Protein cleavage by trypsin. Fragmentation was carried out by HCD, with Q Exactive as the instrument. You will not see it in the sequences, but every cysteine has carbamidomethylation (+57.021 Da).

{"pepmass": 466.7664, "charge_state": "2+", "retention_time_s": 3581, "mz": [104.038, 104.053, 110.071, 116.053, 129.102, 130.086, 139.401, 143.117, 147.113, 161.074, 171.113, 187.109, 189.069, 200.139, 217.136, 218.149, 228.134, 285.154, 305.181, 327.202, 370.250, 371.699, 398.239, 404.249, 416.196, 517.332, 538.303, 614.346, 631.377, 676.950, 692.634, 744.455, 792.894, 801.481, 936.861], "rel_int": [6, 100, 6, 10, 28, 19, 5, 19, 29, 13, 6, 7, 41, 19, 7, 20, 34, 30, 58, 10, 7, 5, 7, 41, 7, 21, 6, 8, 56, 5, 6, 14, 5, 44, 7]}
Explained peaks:
  104.053 immonium M
  305.181 y3
  631.377 y6
  801.481 y8
  404.249 y4
  189.069 b2
  228.134 int(IN)
  285.154 int(GIN)
  147.113 y1
  129.102 y1-H2O
  517.332 y5
  218.149 y2
  130.086 y1-NH3
  200.139 y2-H2O
  143.117 int(GI-CO)
  744.455 y7
  161.074 a2
  327.202 int(NIV)
  614.346 y6-NH3
  398.239 int(GINI)
  416.196 b4
  187.109 int(VS)
  171.113 int(GI)
Possible peptides: {"MGINIVSAK": "very high, 99%"}
Calculated monoisotopic mass: 931.5161 Da; Precursor mass error: +2.3 ppm; Explained intensity: 90%; Cleavages seen: 8 of 8; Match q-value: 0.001; Measured neutral mass: 931.518 Da